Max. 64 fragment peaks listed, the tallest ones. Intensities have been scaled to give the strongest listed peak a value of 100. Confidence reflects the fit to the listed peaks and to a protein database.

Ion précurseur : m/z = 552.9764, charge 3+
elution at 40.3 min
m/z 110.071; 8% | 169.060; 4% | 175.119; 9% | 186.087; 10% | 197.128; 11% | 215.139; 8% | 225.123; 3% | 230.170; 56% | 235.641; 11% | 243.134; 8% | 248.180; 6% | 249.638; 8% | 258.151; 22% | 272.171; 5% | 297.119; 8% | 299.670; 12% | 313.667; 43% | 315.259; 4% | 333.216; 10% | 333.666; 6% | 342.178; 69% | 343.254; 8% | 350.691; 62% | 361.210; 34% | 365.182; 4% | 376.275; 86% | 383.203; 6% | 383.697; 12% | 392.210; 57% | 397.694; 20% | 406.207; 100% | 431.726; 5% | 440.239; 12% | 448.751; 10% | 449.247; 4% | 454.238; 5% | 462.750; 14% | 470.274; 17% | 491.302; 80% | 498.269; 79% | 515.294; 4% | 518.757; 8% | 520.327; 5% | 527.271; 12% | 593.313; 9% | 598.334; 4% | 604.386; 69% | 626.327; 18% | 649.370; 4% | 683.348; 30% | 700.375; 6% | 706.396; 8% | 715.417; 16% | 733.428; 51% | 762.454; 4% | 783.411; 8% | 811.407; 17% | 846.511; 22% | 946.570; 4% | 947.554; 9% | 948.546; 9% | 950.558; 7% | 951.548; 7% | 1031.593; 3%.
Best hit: (tmt)-MHQGQLEIDK(tmt)
Posterior probability: 99%
Alternative assignments: none close
Modified residues: a TMT 6/10/11-plex tag on the N-terminus and a TMT 6/10/11-plex tag on K10
Formula: C66[13C]8H123N17[15N]2O21S
Precursor error: +0.2 ppm
Explained intensity: 73%
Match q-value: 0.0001
From protein: Phosphatidate cytidylyltransferase, mitochondrial (Tamm41, Q3TUH1)
Precursor neutral mass: 1655.907 Da
Peak identities:
ion	m/z
immonium H	110.071
internal QG	186.087
internal LE-CO	215.139
internal LE-H2O	225.123
intact tag	230.170
internal LE	243.134
b2++	249.638
b3++	313.667
a1	333.216
b4-NH3++	333.666
b4++	342.178
b1	361.210
y1	376.275
b5-NH3++	397.694
b5++	406.207
b6-NH3++	454.238
b6++	462.750
a2	470.274
y2	491.302
b2	498.269
b7-NH3++	518.757
b7++	527.271
a3	598.334
y3	604.386
b3	626.327
b4	683.348
y4-H2O	715.417
y4	733.428
a5	783.411
b5	811.407
y5	846.511
y7	1031.593

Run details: The study's record names Homo sapiens and Mus musculus. The sample: method: TMT isobaric labelling, high pH reversed-phase fractionation, nanoLC-MS/MS DDA; fraction: fraction 11. Digestion of the proteins employed trypsin. Fragmentation mode: HCD.